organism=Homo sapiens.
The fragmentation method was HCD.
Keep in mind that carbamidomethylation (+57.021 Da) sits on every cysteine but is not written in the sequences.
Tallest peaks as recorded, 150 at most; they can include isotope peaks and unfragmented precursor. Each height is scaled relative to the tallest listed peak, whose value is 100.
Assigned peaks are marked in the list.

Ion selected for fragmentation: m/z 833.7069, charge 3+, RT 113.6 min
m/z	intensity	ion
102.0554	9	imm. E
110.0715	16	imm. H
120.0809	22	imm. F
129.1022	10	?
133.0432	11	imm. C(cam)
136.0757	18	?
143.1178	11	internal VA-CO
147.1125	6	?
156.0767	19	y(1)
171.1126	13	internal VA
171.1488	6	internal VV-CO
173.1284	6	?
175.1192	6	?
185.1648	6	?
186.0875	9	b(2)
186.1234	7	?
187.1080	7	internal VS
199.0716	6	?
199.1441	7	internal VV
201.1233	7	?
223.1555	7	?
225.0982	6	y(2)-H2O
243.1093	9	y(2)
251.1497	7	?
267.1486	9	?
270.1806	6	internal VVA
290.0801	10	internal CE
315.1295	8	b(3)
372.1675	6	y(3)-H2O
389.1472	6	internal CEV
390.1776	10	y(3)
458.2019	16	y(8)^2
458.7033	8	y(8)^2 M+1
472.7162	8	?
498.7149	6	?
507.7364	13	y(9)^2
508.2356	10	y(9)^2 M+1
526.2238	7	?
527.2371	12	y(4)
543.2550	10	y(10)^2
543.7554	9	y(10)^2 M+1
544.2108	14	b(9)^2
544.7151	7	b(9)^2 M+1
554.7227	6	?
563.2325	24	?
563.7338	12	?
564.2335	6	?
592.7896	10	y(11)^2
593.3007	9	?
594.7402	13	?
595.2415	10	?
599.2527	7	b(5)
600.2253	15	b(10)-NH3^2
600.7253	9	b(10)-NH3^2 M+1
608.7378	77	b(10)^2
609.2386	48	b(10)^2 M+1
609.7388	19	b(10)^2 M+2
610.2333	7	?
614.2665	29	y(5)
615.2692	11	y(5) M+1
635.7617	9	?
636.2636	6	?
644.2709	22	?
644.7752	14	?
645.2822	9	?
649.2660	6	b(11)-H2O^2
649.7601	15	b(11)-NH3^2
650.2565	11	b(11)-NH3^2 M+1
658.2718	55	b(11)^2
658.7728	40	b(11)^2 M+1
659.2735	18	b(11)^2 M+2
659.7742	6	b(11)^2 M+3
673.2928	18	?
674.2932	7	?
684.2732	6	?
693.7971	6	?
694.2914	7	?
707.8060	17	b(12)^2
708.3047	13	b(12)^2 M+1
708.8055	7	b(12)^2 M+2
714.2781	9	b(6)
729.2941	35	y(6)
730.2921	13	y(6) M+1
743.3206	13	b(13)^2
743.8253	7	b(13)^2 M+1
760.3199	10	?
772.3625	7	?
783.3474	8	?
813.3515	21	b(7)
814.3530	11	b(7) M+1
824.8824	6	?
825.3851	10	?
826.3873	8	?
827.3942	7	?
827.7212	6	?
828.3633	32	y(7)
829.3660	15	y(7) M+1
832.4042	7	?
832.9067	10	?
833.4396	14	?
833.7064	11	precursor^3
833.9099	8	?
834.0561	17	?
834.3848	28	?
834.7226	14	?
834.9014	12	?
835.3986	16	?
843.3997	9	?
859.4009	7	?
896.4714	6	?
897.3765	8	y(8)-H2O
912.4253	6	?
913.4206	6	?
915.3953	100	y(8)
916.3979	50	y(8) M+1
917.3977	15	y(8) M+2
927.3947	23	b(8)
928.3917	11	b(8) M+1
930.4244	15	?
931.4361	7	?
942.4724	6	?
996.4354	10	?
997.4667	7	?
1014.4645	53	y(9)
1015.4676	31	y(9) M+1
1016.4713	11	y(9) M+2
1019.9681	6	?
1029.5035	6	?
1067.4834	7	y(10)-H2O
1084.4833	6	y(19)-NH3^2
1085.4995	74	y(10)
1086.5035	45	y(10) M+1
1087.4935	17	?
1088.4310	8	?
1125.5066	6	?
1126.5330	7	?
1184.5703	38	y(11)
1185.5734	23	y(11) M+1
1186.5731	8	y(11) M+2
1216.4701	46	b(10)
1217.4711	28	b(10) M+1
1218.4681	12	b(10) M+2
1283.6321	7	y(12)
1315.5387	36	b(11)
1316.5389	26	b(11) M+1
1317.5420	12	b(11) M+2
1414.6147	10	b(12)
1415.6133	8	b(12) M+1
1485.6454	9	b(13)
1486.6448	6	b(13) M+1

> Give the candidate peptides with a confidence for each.
ANEFHDVNCEVVAVSVDSHFSH [99%]

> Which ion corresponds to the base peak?
The ion y(8) gives the peak at m/z 915.3953; it corresponds to the last 8 residues (SVDSHFSH), charge 1+.

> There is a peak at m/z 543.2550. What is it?
What appears at m/z 543.2550 is y(10)^2, namely the last 10 residues (AVSVDSHFSH), charge 2+.

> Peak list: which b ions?
b2, b3, b5, b6, b7, b8, b9, b10, b11, b12 and b13.

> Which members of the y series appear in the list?
y1, y2, y3, y4, y5, y6, y7, y8, y9, y10, y11 and y12.